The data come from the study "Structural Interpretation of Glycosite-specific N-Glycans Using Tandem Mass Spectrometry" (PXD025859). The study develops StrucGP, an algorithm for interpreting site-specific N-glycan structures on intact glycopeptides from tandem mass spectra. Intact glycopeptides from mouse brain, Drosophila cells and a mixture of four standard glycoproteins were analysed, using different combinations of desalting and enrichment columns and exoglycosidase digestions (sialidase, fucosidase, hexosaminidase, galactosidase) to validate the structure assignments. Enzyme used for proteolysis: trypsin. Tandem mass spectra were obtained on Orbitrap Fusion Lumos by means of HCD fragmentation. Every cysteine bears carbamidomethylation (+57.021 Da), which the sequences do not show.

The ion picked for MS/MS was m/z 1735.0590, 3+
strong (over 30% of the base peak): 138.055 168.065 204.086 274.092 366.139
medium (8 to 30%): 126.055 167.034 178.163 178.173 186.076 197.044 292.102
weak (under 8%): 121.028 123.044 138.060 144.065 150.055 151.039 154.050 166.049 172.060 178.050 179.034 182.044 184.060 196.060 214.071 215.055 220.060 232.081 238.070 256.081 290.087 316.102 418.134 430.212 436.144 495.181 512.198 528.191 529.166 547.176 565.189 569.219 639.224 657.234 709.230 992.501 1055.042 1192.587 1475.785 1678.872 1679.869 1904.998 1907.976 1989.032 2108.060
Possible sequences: unidentified
Observed mass: 5202.155 Da